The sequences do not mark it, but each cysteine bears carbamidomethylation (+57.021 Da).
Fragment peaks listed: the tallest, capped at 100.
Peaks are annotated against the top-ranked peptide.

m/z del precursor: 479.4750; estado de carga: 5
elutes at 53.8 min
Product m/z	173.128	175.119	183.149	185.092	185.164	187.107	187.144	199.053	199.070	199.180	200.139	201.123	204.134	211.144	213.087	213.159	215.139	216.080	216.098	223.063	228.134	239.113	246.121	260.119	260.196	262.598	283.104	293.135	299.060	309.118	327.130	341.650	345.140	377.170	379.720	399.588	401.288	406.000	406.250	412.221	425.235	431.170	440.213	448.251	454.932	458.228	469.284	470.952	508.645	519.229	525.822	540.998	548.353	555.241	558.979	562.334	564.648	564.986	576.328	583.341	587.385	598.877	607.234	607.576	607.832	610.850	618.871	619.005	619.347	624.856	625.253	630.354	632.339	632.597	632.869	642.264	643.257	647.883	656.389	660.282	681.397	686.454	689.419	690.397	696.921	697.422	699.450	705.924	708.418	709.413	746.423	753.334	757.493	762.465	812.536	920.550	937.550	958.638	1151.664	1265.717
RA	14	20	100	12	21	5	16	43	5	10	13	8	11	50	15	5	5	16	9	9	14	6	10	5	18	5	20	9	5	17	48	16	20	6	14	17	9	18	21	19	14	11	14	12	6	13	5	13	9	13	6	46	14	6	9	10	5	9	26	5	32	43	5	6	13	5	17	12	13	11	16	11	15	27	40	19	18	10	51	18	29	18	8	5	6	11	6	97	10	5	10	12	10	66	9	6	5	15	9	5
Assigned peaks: {"187.144": "y3++", "213.087": "b2-H2O", "260.196": "y2", "327.130": "b3-H2O", "345.140": "b3", "399.588": "y10+++", "425.235": "int. PLVD", "440.213": "b4-H2O", "458.228": "b4", "470.952": "y12+++", "508.645": "y13+++", "540.998": "y14+++", "548.353": "y9++", "555.241": "b5-H2O", "598.877": "y10++", "643.257": "b6-NH3", "647.883": "y11-NH3++", "656.389": "y11++", "660.282": "b6", "696.921": "y12-H2O++", "705.924": "y12++", "762.465": "y13++", "958.638": "y8"}
Best match: ETNLDSLPLVDTHSKRTLLIK (99%)
PTMs: none | Monoisotopic mass: 2392.3326 Da | Mass error: +2.5 ppm | Cleavages seen: 12 of 20 | Species: Homo sapiens | Observed mass: 2392.339 Da

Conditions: Sample: Homo sapiens. Conditions of this sample: clinical group: rheumatoid arthritis; material: CD14+ monocytes; method: LC-MS/MS Q Exactive. Digested with trypsin. Fragmentation used: HCD.